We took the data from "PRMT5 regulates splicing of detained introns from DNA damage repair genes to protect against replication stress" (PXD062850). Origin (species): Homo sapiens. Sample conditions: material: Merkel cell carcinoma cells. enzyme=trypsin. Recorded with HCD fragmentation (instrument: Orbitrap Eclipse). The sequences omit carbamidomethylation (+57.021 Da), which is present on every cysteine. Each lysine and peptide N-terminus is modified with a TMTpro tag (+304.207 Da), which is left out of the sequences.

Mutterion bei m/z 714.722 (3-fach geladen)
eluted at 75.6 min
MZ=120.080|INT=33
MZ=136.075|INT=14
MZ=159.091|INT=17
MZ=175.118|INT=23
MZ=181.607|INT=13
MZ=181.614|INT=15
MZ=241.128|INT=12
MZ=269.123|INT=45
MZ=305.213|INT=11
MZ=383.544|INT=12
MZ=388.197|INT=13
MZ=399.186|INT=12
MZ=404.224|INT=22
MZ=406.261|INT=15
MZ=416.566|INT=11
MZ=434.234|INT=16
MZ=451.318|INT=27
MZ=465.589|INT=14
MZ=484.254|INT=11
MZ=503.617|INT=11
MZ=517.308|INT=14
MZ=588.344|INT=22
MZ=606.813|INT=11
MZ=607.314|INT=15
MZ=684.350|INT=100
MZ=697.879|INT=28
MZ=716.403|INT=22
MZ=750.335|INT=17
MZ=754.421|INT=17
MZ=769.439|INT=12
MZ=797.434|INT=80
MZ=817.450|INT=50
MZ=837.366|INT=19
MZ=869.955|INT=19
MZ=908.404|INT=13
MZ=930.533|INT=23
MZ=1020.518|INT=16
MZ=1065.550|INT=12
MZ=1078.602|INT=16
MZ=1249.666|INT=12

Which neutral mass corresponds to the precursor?
2141.144 Da, obtained as 3 × (m/z − 1.00728).

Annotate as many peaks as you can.
mz,ion
175.118,y1 +R
404.224,y3 +TQ
517.308,y4 +L
588.344,y5 +A
716.403,y6 +Q
817.450,y7 +T
930.533,y8 +L
406.261,b1 +T
684.350,b3 +YD
797.434,b4 +L
1065.550,b7 +PGN
769.439,a4
269.123,int(PGN)
120.080,immonium F
136.075,immonium Y
305.213,tag ion

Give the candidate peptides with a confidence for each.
{"TYDLPGNFLTQALTQR": "99%"}

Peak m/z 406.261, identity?
At m/z 406.261 the ion is b1, which denotes the first residue (T), charge 1+.

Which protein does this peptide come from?
E3 UFM1-protein ligase 1 (UFL1, O94874), residues 145 to 160.

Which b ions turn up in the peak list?
b1, b3, b4 and b7.

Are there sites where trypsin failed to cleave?
Zero missed sites.